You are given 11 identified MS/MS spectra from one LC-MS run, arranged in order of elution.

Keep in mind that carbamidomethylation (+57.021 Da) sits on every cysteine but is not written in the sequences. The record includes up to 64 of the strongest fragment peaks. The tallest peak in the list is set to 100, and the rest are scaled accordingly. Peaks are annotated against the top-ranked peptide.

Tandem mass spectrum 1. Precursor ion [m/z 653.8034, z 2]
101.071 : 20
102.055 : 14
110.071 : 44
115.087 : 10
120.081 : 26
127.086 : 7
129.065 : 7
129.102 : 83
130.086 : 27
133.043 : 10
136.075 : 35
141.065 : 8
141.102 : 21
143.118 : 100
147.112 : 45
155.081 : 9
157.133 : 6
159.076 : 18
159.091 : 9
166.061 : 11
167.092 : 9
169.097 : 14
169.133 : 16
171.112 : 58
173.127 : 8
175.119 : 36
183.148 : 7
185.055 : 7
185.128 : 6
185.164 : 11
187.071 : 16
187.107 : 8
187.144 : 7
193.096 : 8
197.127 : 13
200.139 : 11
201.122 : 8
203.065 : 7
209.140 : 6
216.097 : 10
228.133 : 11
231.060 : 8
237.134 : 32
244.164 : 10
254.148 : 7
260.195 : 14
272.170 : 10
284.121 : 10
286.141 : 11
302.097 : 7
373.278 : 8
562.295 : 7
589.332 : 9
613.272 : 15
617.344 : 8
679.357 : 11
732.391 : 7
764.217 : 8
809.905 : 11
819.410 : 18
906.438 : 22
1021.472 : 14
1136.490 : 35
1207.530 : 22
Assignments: 147.112 is y1 +K | 260.195 is y2 +I | 373.278 is y3 +I | 617.344 is y5 +DE | 732.391 is y6 +D | 819.410 is y7 +S | 906.438 is y8 +S | 1021.472 is y9 +D | 1136.490 is y10 +D | 1207.530 is y11 +A | 171.112 is b2 +VA | 286.141 is b3 +D | 129.102 is y1-H2O | 130.086 is y1-NH3 | 143.118 is a2 | 302.097 is ADD internal | 102.055 is imm E
Top candidate: VADDSSDDEIIK
Est. probability: 99%
Could also be: none close

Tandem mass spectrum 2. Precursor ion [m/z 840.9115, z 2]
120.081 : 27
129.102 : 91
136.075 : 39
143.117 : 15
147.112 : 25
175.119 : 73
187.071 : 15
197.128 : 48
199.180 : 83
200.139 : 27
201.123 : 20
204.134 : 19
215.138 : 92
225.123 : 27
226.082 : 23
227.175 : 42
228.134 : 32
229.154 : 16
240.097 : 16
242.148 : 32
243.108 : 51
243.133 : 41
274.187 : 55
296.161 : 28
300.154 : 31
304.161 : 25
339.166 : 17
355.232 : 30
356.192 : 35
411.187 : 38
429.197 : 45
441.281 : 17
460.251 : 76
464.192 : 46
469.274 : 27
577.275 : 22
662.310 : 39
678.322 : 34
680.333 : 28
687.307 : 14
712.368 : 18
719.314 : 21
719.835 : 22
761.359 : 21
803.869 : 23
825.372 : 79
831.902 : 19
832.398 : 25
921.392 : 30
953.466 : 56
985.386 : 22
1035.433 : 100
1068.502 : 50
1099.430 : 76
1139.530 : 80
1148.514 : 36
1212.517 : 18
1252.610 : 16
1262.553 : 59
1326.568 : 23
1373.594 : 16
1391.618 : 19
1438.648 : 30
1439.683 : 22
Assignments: 175.119 is y1 +R | 274.187 is y2 +V | 460.251 is y4 +GE | 662.310 is y6 +SD | 825.372 is y7 +Y | 953.466 is y8 +K | 1068.502 is y9 +D | 1139.530 is y10 +A | 1252.610 is y11 +I | 719.835 is y13++ +AD | 243.133 is b2 +EI | 429.197 is b4 +AD | 225.123 is b2-H2O | 296.161 is b3-H2O | 411.187 is b4-H2O | 215.138 is a2 | 831.902 is precursor-H2O++ | 832.398 is precursor-NH3++ | 300.154 is IAD internal | 136.075 is imm Y
Top candidate: EIADIADKYSDGEVR
Est. probability: 99%
Could also be: none close

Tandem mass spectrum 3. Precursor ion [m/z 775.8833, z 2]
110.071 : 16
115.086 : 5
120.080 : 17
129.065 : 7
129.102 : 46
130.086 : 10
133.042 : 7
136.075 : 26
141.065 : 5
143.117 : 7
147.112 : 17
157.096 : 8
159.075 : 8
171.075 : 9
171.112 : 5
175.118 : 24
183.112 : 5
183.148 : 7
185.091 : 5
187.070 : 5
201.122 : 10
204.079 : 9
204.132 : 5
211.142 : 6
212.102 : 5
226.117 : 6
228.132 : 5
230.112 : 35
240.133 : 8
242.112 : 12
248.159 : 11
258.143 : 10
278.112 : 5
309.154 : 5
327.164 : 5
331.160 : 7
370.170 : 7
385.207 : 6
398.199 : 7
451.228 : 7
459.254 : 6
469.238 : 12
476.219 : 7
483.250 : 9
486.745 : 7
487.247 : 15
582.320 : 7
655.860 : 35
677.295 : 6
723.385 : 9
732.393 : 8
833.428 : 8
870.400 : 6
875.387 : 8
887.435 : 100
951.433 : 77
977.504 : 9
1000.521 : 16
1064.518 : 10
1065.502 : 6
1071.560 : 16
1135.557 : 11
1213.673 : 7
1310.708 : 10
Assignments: 175.118 is y1 +R | 951.433 is y8 | 476.219 is y8++ | 1064.518 is y9 +L | 1135.557 is y10 +A | 157.096 is b2 +GV | 258.143 is b3 +T | 487.247 is b6 +SAA | 677.295 is y6-CH4SO | 887.435 is y8-CH4SO | 1000.521 is y9-CH4SO | 1071.560 is y10-CH4SO | 240.133 is b3-H2O | 327.164 is b4-H2O | 398.199 is b5-H2O | 469.238 is b6-H2O | 582.320 is b7-H2O | 129.102 is a2 | 459.254 is a6 | 212.102 is SAA-H2O internal | 230.112 is SAA internal | 331.160 is TSAA internal | 133.042 is imm C(cam)
Top candidate: GVTSAALPLSM[Oxidation]TACR
Est. probability: 90%
Could also be: none close

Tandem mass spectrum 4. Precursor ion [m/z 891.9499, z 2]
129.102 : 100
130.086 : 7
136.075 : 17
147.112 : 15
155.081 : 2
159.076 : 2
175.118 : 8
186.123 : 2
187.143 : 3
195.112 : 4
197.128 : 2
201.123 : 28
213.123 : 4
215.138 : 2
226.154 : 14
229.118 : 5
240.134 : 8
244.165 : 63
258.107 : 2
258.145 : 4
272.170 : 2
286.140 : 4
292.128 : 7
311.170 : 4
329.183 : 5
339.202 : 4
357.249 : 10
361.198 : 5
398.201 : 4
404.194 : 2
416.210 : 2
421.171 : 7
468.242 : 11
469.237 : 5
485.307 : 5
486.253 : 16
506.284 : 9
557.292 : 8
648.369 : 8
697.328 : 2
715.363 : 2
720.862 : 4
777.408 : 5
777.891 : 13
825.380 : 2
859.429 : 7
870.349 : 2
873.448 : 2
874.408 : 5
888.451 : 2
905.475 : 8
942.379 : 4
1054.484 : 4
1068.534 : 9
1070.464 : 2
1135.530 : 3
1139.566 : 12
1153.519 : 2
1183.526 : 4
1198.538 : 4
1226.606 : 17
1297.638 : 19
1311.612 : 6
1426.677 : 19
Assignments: 147.112 is y1 +K | 244.165 is y2 +P | 357.249 is y3 +L | 485.307 is y4 +Q | 648.369 is y5 +Y | 777.408 is y6 +E | 905.475 is y7 +Q | 1068.534 is y8 +Y | 1139.566 is y9 +A | 1226.606 is y10 +S | 1297.638 is y11 +A | 777.891 is y13++ +KE | 229.118 is b2 +DI | 486.253 is b4 +KE | 557.292 is b5 +A | 715.363 is b7 +SA | 1135.530 is b10 +YQE | 129.102 is y1-H2O | 130.086 is y1-NH3 | 226.154 is y2-H2O | 888.451 is y7-NH3 | 339.202 is b3-H2O | 468.242 is b4-H2O | 201.123 is a2 | 159.076 is AS internal | 240.134 is KE-H2O internal | 258.107 is QE internal | 258.145 is KE internal | 292.128 is YQ internal | 311.170 is KEA-H2O internal | 329.183 is KEA internal | 416.210 is KEAS internal | 421.171 is YQE internal | 136.075 is imm Y
Top candidate: DIKEASAYQEYQLPK
Est. probability: 99%
Could also be: none close

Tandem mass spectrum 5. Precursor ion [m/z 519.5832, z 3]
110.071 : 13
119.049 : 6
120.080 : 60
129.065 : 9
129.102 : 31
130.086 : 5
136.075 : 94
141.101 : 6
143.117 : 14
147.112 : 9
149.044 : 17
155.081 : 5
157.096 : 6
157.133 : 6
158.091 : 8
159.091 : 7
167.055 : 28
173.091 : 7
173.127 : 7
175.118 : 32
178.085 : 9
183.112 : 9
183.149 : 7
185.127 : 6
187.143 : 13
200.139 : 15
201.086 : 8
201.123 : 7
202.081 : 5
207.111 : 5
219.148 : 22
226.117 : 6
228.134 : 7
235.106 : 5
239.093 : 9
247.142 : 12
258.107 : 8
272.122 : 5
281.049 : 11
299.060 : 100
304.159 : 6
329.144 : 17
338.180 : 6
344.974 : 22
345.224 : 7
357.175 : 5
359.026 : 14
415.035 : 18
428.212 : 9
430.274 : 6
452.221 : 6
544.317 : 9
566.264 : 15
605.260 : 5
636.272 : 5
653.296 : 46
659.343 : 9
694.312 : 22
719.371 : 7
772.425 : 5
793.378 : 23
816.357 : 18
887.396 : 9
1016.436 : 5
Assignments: 175.118 is y1 +R | 338.180 is y2 +Y | 452.221 is y3 +N | 566.264 is y4 +N | 653.296 is y5 +S | 816.357 is y6 +Y | 887.396 is y7 +A | 1016.436 is y8 +E | 157.096 is b2 +VG | 228.134 is b3 +A | 357.175 is b4 +E | 428.212 is b5 +A | 158.091 is y1-NH3 | 636.272 is y5-NH3 | 129.102 is a2 | 200.139 is a3 | 258.107 is GAE internal | 272.122 is AEA internal | 329.144 is GAEA internal | 136.075 is imm Y
Top candidate: VGAEAIEAYSNNYR
Est. probability: 99%
Could also be: none close
Probably mixed in: NIDKWQLDAQGIR (3+), giving 345.224 is y3 | 544.317 is y5 | 659.343 is y6 | 772.425 is y7

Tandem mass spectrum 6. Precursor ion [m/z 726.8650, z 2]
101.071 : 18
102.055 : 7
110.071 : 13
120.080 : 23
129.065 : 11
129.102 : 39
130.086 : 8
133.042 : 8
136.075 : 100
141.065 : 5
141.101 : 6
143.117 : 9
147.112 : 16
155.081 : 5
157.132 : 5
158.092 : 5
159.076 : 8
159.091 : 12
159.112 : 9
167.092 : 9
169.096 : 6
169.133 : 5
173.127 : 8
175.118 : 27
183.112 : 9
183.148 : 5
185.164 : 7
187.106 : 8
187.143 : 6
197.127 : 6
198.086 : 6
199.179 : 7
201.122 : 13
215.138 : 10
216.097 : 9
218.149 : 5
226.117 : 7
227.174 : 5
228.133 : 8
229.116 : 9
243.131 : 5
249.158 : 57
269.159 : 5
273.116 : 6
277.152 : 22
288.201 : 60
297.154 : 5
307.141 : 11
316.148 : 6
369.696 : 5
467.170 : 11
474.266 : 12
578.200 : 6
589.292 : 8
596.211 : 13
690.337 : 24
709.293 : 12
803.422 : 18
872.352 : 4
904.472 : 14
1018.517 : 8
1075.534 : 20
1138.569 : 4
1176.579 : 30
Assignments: 175.118 is y1 +R | 288.201 is y2 +I | 474.266 is y4 +AD | 589.292 is y5 +D | 690.337 is y6 +T | 803.422 is y7 +L | 904.472 is y8 +T | 1018.517 is y9 +N | 1075.534 is y10 +G | 1176.579 is y11 +T | 277.152 is b2 +YL | 158.092 is y1-NH3 | 249.158 is a2 | 141.065 is TG-H2O internal | 159.076 is TG internal | 187.143 is LT-CO internal | 197.127 is LT-H2O internal | 198.086 is NT-H2O internal | 201.122 is DI-CO internal | 215.138 is LT internal | 216.097 is NT internal | 229.116 is DI internal | 273.116 is TGN internal | 136.075 is imm Y
Top candidate: YLTGNTLTDADIR
Est. probability: 90%
Could also be: none close

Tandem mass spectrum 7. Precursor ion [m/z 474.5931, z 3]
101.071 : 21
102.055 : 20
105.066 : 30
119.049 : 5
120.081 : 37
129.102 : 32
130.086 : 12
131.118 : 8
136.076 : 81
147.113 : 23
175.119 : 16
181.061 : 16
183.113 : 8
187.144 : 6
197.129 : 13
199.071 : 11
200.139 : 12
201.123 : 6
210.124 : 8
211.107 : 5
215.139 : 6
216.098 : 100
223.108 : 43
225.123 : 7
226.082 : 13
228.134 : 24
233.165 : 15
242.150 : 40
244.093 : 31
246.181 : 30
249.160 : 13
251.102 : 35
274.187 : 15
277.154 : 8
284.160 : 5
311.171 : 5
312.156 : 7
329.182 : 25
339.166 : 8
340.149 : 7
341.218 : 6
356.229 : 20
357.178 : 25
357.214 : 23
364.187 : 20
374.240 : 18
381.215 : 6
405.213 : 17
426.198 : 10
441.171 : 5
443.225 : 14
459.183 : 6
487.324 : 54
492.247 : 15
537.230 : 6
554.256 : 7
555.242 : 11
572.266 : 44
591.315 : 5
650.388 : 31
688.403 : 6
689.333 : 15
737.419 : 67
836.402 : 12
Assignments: 147.113 is y1 +K | 246.181 is y2 +V | 374.240 is y3 +Q | 487.324 is y4 +L | 650.388 is y5 +Y | 737.419 is y6 +S | 216.098 is b2 +SQ | 329.182 is b3 +I | 443.225 is b4 +N | 572.266 is b5 +E | 129.102 is y1-H2O | 130.086 is y1-NH3 | 356.229 is y3-H2O | 357.214 is y3-NH3 | 199.071 is b2-NH3 | 311.171 is b3-H2O | 312.156 is b3-NH3 | 426.198 is b4-NH3 | 554.256 is b5-H2O | 555.242 is b5-NH3 | 183.113 is LS-H2O internal | 200.139 is IN-CO internal | 201.123 is LS internal | 223.108 is SY-CO internal | 226.082 is NE-H2O internal | 228.134 is IN internal | 242.150 is QI internal | 244.093 is NE internal | 249.160 is YL-CO internal | 251.102 is SY internal | 277.154 is YL internal | 339.166 is INE-H2O internal | 341.218 is LQV internal | 357.178 is INE internal | 364.187 is LSY internal | 405.213 is YLQ internal | 492.247 is SYLQ internal | 101.071 is imm Q | 102.055 is imm E | 136.076 is imm Y
Top candidate: SQINELSYLQVK
Est. probability: 99%
Could also be: none close

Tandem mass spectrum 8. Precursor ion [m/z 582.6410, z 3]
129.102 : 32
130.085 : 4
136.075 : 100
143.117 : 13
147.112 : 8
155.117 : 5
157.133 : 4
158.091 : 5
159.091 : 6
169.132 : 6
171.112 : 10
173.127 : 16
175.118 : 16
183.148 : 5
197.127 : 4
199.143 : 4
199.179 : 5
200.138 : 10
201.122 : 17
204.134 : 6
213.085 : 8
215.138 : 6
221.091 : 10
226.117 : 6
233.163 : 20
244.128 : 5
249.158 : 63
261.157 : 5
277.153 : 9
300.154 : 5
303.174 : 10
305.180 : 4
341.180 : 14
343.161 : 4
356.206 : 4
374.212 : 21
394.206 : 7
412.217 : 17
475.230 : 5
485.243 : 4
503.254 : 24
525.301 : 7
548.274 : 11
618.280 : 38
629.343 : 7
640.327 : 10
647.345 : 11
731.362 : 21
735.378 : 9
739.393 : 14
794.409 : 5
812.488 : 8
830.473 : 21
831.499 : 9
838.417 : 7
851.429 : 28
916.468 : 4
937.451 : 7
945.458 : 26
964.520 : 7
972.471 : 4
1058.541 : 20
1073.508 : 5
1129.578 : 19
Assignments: 175.118 is y1 +R | 303.174 is y3 +GA | 503.254 is y5 +EA | 618.280 is y6 +D | 731.362 is y7 +L | 945.458 is y9 +DV | 1058.541 is y10 +I | 1129.578 is y11 +A | 629.343 is y12++ +K | 735.378 is y14++ +PD | 277.153 is b2 +YL | 916.468 is b8 | 158.091 is y1-NH3 | 485.243 is y5-H2O | 249.158 is a2 | 200.138 is KA internal | 213.085 is PD internal | 244.128 is DK internal | 300.154 is AID internal | 341.180 is PDK internal | 412.217 is PDKA internal | 525.301 is PDKAI internal | 640.327 is PDKAID internal | 136.075 is imm Y
Top candidate: YLPDKAIDVLDEAGAR
Est. probability: 99%
Could also be: none close

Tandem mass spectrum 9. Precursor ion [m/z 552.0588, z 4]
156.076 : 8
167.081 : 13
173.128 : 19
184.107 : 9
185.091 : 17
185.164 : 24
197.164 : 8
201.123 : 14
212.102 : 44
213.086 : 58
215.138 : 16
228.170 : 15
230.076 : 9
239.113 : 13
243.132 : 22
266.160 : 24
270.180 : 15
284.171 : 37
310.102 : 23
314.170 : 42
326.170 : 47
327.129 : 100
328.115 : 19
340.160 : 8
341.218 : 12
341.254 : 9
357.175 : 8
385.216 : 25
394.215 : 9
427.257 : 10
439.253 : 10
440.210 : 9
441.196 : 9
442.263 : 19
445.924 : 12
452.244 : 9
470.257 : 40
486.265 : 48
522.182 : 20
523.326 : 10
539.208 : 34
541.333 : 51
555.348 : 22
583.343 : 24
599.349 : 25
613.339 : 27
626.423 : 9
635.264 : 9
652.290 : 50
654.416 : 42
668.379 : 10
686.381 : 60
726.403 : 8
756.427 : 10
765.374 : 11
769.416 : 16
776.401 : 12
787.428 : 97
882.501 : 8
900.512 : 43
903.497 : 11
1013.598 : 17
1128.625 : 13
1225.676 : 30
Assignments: 284.171 is y2 +HK | 385.216 is y3 +T | 486.265 is y4 +T | 599.349 is y5 +L | 686.381 is y6 +S | 787.428 is y7 +T | 394.215 is y7++ | 900.512 is y8 +L | 1013.598 is y9 +L | 1128.625 is y10 +D | 1225.676 is y11 +P | 613.339 is y11++ | 776.401 is y14++ +PND | 228.170 is b2 +VK | 341.254 is b3 +I | 541.333 is b5 +EA | 654.416 is b6 +L | 266.160 is y2-H2O | 184.107 is y3-H2O++ | 769.416 is y7-H2O | 882.501 is y8-H2O | 523.326 is b5-H2O | 626.423 is a6 | 173.128 is SL-CO internal | 185.091 is DP-CO internal | 201.123 is SL internal | 212.102 is PN internal | 213.086 is DP internal | 215.138 is LT internal | 230.076 is ND internal | 239.113 is TH internal | 243.132 is IE internal | 314.170 is IEA internal | 326.170 is PDL internal | 327.129 is PND internal | 328.115 is DPD internal | 340.160 is TTH internal | 427.257 is IEAL internal | 439.253 is PDLL internal | 440.210 is LPND internal | 441.196 is DPDL internal | 442.263 is KIEA internal | 539.208 is PNDPD internal | 652.290 is PNDPDL internal
Top candidate: VKIEALPNDPDLLTSLTTHK
Est. probability: 99%
Could also be: none close

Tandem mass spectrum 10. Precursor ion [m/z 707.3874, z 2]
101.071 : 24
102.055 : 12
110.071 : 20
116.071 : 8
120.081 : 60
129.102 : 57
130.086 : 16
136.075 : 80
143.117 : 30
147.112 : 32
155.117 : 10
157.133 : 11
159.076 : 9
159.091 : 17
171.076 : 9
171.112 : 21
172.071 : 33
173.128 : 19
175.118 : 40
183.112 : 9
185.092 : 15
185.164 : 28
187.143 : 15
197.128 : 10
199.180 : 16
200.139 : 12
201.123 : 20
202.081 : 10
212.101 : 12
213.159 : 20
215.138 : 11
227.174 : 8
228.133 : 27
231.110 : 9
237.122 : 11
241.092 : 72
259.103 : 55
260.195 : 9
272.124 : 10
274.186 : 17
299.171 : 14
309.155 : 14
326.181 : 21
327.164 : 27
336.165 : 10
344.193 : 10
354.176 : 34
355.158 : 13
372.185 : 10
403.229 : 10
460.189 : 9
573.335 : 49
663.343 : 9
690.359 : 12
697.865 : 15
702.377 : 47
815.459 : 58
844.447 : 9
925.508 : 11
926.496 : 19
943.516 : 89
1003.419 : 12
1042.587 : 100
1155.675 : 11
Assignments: 274.186 is y2 +RV | 403.229 is y3 +E | 573.335 is y5 +GL | 702.377 is y6 +E | 815.459 is y7 +L | 943.516 is y8 +Q | 1042.587 is y9 +V | 1155.675 is y10 +I | 172.071 is b2 +GN | 259.103 is b3 +S | 372.185 is b4 +I | 925.508 is y8-H2O | 926.496 is y8-NH3 | 241.092 is b3-H2O | 354.176 is b4-H2O | 355.158 is b4-NH3 | 231.110 is a3 | 344.193 is a4 | 143.117 is GL-CO internal | 171.112 is GL internal | 173.128 is SI-CO internal | 183.112 is SI-H2O internal | 185.164 is IV-CO internal | 200.139 is VQ-CO internal | 201.123 is SI internal | 202.081 is NS internal | 213.159 is IV internal | 228.133 is VQ internal | 101.071 is imm Q | 102.055 is imm E
Top candidate: GNSIVQLEGLERV
Est. probability: 99%
Could also be: none close

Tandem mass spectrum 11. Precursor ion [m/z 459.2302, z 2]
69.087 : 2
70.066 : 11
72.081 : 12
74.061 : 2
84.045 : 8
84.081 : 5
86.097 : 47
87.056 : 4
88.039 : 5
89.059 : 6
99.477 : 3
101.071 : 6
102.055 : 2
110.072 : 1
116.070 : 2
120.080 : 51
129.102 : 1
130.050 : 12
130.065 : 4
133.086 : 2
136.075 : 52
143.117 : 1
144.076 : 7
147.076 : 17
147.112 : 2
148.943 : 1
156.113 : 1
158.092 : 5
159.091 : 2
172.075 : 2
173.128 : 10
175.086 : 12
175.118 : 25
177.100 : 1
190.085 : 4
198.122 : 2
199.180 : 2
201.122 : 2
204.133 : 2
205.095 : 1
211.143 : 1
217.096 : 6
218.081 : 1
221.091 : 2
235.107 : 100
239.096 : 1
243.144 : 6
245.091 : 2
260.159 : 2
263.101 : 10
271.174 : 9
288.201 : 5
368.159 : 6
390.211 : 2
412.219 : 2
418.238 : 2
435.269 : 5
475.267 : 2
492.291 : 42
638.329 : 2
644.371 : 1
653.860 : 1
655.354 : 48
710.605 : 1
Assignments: 175.118 is y1 +R | 288.201 is y2 +L | 435.269 is y3 +F | 492.291 is y4 +G | 655.354 is y5 +Y | 263.101 is b2 +DF | 158.092 is y1-NH3 | 271.174 is y2-NH3 | 475.267 is y4-NH3 | 638.329 is y5-NH3 | 245.091 is b2-H2O | 88.039 is a1 | 235.107 is a2 | 177.100 is GF-CO internal | 205.095 is GF internal | 221.091 is YG internal | 368.159 is FYG internal | 86.097 is imm L/I | 120.080 is imm F | 136.075 is imm Y
Top candidate: DFYGFLR
Est. probability: 99%
Could also be: none close

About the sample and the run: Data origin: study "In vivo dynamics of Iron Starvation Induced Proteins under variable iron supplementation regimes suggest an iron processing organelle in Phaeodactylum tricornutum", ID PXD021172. The analysed material came from Phaeodactylum tricornutum. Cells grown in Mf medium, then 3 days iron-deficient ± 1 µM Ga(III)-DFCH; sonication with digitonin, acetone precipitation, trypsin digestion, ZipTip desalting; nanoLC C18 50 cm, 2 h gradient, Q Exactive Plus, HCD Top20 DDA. Recorded for this sample: material: cells. Enzyme used for proteolysis: trypsin. Recorded on Q Exactive Plus.